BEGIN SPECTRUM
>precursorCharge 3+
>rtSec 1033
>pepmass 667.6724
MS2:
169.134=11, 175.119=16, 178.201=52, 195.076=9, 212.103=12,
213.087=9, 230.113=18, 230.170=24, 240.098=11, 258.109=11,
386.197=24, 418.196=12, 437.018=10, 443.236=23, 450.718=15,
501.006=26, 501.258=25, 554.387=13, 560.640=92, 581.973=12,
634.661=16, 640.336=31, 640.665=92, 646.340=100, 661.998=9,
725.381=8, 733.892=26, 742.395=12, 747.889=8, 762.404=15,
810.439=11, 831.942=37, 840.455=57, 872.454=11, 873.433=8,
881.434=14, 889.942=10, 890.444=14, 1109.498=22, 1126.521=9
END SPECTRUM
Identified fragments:
175.119 y1 +R
418.196 y7 2+
872.454 y13 2+
581.973 y13 3+
258.109 b2 +QE
747.889 b11 2+
443.236 y4-CH4SO
386.197 y7-CH4SO 2+
1126.521 y10-CH4SO
840.455 y13-CH4SO 2+
240.098 b2-H2O
230.113 a2
646.340 precursor-CH4SO 3+
661.998 precursor-NH3 3+
230.170 whole tag
Candidate: QEPVK[+229.1629]PEEGRDM[+15.9949]ANR
Probability correct: 0.75
Precursor neutral mass: 1999.995 Da

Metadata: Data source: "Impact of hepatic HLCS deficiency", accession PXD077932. Organism of origin: Mus musculus. Recorded for this sample: run type: fraction series; material: liver; genotype: Hlcs floxed; time: 24 h fasted; tmt mix: eGFP-injected control and iCre-injected Hlcs liver knockout; fraction: 21. Proteins were subjected to digestion with trypsin. Spectra were acquired by HCD fragmentation; the instrument was Orbitrap Fusion Lumos.